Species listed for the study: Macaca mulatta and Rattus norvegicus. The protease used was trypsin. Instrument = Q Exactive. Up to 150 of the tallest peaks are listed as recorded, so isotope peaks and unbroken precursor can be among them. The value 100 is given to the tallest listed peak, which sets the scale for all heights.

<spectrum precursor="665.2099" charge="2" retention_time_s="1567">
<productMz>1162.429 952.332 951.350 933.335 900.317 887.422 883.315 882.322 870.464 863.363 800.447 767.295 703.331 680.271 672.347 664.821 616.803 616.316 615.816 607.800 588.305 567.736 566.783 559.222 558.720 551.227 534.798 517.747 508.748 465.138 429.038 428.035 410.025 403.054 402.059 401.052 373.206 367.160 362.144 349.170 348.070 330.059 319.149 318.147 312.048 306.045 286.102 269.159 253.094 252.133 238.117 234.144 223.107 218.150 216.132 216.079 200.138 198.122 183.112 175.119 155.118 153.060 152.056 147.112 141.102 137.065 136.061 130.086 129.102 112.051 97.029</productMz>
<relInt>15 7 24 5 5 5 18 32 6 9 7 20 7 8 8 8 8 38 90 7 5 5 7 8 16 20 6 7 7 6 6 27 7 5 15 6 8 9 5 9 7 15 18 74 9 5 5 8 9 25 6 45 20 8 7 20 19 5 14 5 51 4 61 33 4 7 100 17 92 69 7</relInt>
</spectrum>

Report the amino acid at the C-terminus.
K, lysine.

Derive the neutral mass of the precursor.
1328.405 Da. Working: subtract the proton mass 1.00728 from the m/z, then multiply by 2.

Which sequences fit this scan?
S[+79.9663]LS[+79.9663]DSESDDSK
Confidence: 99%

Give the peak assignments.
y1 = 147.112, y2 = 234.144, y3 = 349.170, y5 = 551.227, y6 = 680.271, y7 = 767.295, y8 = 882.322, y1-H2O = 129.102, y1-NH3 = 130.086, y2-H2O = 216.132, y9-H3PO4 = 951.350, b2-H3PO4 = 183.112, b4-H3PO4 = 465.138, a2 = 253.094

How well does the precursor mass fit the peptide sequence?
m/z calculated: 665.2102. Resulting error: -0.4 ppm.

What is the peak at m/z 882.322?
That peak, m/z 882.322, is y8: the last 8 residues (DSESDDSK), charge 1+.

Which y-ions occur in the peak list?
y1, y2, y3, y5, y6, y7 and y8.